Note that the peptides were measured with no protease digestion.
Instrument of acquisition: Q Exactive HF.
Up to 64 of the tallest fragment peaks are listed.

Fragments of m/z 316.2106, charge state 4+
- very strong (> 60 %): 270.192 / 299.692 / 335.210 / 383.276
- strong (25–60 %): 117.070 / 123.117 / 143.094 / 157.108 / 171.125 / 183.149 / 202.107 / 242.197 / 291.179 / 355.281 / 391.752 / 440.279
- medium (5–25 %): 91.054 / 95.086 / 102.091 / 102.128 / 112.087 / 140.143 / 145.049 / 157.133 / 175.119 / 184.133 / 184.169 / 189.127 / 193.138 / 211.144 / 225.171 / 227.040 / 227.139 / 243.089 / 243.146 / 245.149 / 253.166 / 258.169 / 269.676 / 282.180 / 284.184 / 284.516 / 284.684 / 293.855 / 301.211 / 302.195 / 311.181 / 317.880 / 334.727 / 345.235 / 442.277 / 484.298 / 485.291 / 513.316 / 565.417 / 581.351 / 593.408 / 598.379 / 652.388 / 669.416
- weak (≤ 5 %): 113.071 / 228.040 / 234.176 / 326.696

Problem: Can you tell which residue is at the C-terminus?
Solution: Residue: arginine (R).

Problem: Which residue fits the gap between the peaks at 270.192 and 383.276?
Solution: The residue mass of leucine or isoleucine (L/I) is 113.084, which matches the gap of 113.084.

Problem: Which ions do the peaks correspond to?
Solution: y5++ (299.692); b3 (383.276); y6++ (335.210); b2 (270.192); y8++ (440.279); y7++ (391.752); a2 (242.197); LP-CO internal (183.149); a3 (355.281); y5-NH3++ (291.179); y1-H2O (157.108); LP internal (211.144); y5 (598.379); imm R-NH3 (112.087); y1 (175.119); y4-NH3 (484.298); y5-NH3 (581.351); y8+++ (293.855); y6-NH3 (652.388); y6 (669.416); b5 (593.408); PLA internal (282.180); b2-NH3 (253.166); a5 (565.417); PGR internal (311.181); y6-NH3++ (326.696)

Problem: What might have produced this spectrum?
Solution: RLLPLAPGRLR
Conf.: confident, 99%